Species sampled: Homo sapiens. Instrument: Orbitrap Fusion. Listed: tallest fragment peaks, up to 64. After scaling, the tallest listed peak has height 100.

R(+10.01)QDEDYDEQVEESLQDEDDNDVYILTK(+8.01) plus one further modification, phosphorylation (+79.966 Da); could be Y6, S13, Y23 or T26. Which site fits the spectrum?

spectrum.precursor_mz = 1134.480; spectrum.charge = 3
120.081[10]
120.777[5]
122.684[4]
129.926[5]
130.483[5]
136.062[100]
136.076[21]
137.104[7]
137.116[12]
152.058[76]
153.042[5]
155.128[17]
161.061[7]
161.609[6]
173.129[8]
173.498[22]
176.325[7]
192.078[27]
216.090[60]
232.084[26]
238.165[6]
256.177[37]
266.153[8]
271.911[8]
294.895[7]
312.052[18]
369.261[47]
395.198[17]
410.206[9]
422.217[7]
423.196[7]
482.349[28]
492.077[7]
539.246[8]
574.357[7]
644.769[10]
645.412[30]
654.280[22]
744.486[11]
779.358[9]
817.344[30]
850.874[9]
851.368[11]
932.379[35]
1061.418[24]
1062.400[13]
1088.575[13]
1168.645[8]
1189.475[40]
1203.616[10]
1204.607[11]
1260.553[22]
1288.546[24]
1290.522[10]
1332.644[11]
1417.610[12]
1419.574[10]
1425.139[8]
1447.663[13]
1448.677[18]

There is a fit between b6 at 817.344, b7 at 932.379 and b9 at 1189.475 and S13, and none between b6 at 817.344, b7 at 932.379 and b9 at 1189.475 and Y6. Supporting ion data: y5 at 645.412, y9 at 1088.575 and y12 at 1447.663. Fit: S13, not Y23. The signal assigned to y2 at 256.177, y3 at 369.261 and y5 at 645.412 is compatible with S13 and not with T26. The modification sits at S13, so the peptide is R(+10.01)QDEDYDEQVEES(+79.97)LQDEDDNDVYILTK(+8.01).

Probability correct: 0.99
Fragment ions:
120.081 y2-NH3^2
136.076 imm(Y)
137.116 y1-H2O
155.128 y1
238.165 y2-H2O
256.177 y2
369.261 y3
410.206 b3
482.349 y4
539.246 b4
644.769 b10^2
645.412 y5
654.280 b5
744.486 y6
779.358 y13-H2O^2
817.344 b6
932.379 b7
1061.418 b8
1088.575 y9
1189.475 b9
1203.616 y10
1204.607 y10+i
1260.553 a10
1288.546 b10
1332.644 y11
1417.610 b11
1447.663 y12
1448.677 y12+i